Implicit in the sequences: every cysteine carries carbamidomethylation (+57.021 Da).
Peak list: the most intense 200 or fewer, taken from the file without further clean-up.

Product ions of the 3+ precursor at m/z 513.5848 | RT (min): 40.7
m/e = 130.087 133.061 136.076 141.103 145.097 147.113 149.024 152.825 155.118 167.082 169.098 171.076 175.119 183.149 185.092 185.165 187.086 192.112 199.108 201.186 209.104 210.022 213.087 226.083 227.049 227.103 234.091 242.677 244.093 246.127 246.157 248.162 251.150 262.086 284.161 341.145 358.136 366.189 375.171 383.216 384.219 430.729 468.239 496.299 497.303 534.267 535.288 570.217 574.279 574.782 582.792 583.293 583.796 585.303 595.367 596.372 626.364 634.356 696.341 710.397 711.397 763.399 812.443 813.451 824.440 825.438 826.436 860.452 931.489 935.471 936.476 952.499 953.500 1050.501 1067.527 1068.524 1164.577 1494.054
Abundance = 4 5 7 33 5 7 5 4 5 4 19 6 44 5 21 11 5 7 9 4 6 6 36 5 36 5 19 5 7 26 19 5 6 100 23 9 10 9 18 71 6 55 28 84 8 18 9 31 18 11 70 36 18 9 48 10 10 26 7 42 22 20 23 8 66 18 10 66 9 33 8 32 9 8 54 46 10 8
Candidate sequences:
1. TCLPDQNDVIHAR (secure, 99%)
PTMs: only the fixed ones
Error: +1.2 ppm
Intensity explained: 69%
Bond coverage: 11 of 12
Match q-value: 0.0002
Taxon: Mus musculus
Assignments:
  175.119 y1 +R
  246.157 y2 +A
  383.216 y3 +H
  192.112 y3++
  496.299 y4 +I
  595.367 y5 +V
  710.397 y6 +D
  824.440 y7 +N
  952.499 y8 +Q
  1067.527 y9 +D
  534.267 y9++
  1164.577 y10 +P
  582.792 y10++
  262.086 b2 +TC
  375.171 b3 +L
  366.189 y3-NH3
  935.471 y8-NH3
  468.239 y8-NH3++
  1050.501 y9-NH3
  574.279 y10-NH3++
  234.091 a2
  185.092 int PD-CO
  209.104 int HA
  213.087 int PD
  244.093 int DQ
  251.150 int IH
  341.145 int PDQ
  358.136 int DQN
  570.217 int PDQND
  384.219 y3 isotope
  497.303 y4 isotope
  574.782 y10-NH3++ isotope
  583.293 y10++ isotope
  583.796 y10++ 2nd isotope
  596.372 y5 isotope
  711.397 y6 isotope
  825.438 y7 isotope
  826.436 y7 2nd isotope
  936.476 y8-NH3 isotope
  953.500 y8 isotope
  1068.524 y9 isotope

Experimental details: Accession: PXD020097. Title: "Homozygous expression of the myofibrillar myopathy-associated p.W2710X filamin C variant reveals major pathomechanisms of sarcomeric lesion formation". The sample was prepared from Mus musculus. Conditions of this sample: material: soleus muscle fiber sarcoplasm, laser-microdissected; extract: tryptic digest. Proteins were cut into peptides with trypsin. For these measurements the instrument was Q Exactive.